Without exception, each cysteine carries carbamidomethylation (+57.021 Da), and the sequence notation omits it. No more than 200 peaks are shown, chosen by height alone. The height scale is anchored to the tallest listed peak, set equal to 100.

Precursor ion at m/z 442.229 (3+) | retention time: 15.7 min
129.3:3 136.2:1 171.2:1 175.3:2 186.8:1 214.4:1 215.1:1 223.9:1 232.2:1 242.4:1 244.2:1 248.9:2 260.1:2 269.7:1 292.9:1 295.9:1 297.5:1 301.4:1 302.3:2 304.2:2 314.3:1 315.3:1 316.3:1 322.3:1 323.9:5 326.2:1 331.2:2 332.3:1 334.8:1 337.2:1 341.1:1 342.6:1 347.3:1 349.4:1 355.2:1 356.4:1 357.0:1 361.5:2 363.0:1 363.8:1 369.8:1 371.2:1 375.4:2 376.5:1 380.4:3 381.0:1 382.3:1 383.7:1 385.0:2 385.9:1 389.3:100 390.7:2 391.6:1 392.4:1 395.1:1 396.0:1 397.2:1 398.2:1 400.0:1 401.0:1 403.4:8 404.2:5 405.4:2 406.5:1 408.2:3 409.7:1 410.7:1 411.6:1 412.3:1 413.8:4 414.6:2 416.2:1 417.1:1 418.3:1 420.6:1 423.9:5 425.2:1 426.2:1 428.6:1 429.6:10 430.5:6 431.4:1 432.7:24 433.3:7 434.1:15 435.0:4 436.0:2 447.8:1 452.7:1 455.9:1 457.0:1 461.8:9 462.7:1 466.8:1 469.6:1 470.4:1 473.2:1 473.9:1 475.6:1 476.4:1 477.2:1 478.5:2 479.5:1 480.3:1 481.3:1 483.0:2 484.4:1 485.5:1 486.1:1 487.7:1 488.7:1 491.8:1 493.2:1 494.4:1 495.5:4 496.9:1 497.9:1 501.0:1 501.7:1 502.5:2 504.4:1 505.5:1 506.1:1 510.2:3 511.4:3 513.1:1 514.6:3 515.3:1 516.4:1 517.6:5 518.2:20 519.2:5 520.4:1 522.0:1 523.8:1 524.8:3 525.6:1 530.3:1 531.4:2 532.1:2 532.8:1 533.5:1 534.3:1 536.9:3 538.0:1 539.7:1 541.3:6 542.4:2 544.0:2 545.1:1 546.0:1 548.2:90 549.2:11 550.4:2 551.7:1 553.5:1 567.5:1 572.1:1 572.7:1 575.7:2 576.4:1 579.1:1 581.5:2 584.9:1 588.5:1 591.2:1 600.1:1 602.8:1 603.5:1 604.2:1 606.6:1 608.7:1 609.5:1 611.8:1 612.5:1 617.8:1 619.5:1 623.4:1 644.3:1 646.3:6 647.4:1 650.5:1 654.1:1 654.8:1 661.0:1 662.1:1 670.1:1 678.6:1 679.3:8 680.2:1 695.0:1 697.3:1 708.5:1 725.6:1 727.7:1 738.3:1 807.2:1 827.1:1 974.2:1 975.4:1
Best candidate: YLRDMKDVER - 99%
Theoretical neutral mass: 1323.6605 Da | Share of listed intensity explained: 51% | Cleavages seen: 9 of 9 | Protein match: Aldehyde-alcohol dehydrogenase (C8U37_1337, A0A2T5I843) | Location: 479-488 | Residues the ladder does not order: none
Explained peaks: 304.2 y2; 323.9 y5^2; 389.3 y6^2; 433.3 b3; 461.8 b7^2; 511.4 b8^2; 518.2 y4; 519.2 y4 isotope; 524.8 y8^2; 548.2 b4; 549.2 b4 isotope; 575.7 b9^2; 581.5 y9^2; 646.3 y5; 647.4 y5 isotope; 679.3 b5; 680.2 b5 isotope

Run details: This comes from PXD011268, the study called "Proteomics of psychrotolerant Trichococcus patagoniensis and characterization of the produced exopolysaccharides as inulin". Species: Trichococcus patagoniensis. Sample conditions: strain: DSM 18806T; material: cells; treatment: growth at 0 °C; extract: French press lysate, in-gel tryptic digest; fraction: gel slice b. Digestion was done with trypsin. Data were collected with CID fragmentation on LTQ Orbitrap. Fragment masses are of low resolution, good to about 0.5 m/z.